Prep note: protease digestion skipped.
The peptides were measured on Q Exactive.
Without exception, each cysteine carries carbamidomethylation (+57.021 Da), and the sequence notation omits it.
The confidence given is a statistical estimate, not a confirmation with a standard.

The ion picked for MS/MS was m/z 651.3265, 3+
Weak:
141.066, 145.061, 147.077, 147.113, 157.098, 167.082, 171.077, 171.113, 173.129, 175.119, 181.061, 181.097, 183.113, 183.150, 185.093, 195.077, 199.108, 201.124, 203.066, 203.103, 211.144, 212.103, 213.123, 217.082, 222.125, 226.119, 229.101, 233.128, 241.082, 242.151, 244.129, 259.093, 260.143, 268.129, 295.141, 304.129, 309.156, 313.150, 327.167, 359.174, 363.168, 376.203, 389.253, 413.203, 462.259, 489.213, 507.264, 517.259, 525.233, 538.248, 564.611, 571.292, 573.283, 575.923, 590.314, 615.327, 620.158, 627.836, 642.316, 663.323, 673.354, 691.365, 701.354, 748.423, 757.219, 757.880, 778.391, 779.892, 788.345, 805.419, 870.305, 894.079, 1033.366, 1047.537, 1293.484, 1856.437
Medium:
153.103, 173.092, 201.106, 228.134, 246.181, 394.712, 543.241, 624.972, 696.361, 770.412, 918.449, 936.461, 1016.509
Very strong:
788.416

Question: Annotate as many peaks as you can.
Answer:
y(1) 147.113
y(2) 246.181
y(4) 462.259
y(5) 590.314
y(6) 691.365
y(7) 788.416
y(7) 2+ 394.712
y(9) 1016.509
b(2) 228.134
b(3) 359.174
b(5) 615.327
b(6) 778.391
b(8) 936.461
b(9) 2+ 517.259
y(5)-NH3 573.283
y(6)-H2O 673.354
y(7)-H2O 770.412
b(8)-H2O 918.449
SP-CO internal 157.098
SP-H2O internal 167.082
PT-CO internal 171.113
PT-H2O internal 181.097
SP internal 185.093
PT internal 199.108
PM-CO internal 201.106
TD internal 217.082
PM internal 229.101
MK internal 260.143
PTQ-H2O internal 309.156
PTQ internal 327.167
QYA internal 363.168
PTQTD internal 543.241

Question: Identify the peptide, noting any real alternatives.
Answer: {"INMKQYASPMPTQTDVK": "99%"}

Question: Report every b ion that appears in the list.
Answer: b2, b3, b5, b6, b8 and b9.

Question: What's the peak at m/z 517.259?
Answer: The signal at m/z 517.259 is annotated b(9) 2+: the first 9 residues (INMKQYASP), charge 2+.

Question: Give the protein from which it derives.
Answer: EH domain-binding protein 1 (Ehbp1, Q69ZW3, Mus musculus), residues 119 to 135.

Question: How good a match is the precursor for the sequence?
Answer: From the calculated m/z, 651.3254, an error of +1.7 ppm follows.